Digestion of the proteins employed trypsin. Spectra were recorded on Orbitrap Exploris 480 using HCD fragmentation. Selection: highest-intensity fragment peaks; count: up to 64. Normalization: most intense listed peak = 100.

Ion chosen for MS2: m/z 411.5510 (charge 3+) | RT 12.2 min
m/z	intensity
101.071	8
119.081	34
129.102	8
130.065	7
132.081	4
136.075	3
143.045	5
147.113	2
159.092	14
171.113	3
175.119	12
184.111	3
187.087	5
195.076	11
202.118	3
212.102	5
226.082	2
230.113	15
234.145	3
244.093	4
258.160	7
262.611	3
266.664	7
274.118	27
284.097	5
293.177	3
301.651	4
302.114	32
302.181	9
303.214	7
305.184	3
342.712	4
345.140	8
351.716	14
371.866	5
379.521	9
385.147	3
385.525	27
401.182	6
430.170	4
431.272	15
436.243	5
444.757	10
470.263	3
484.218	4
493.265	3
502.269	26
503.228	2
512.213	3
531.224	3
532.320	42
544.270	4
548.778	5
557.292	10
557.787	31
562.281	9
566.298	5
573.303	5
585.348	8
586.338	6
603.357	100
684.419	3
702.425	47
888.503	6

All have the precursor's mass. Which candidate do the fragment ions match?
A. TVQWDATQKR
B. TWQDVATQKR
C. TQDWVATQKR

C, which is TQDWVATQKR. Match counts for b and y ions: 8 for A, 11 for B and 16 for C.

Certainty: 0.99
Fragment assignments:
101.071: immonium Q
159.092: immonium W
171.113: int. VA
175.119: y(1)
202.118: a(2)
212.102: b(2)-H2O
230.113: b(2)
244.093: int. QD
266.664: y(4)^2
274.118: int. DW-CO
293.177: y(5)-H2O^2
302.114: int. DW
302.181: y(5)^2
303.214: y(2)
342.712: y(6)-H2O^2
345.140: b(3)
351.716: y(6)^2
401.182: int. DWV
430.170: int. QDW
431.272: y(3)
436.243: y(7)-NH3^2
444.757: y(7)^2
493.265: y(8)-H2O^2
502.269: y(8)^2
503.228: a(4)
531.224: b(4)
532.320: y(4)
557.292: y(9)-H2O^2
557.787: y(9)-NH3^2
566.298: y(9)^2
585.348: y(5)-H2O
603.357: y(5)
684.419: y(6)-H2O
702.425: y(6)
888.503: y(7)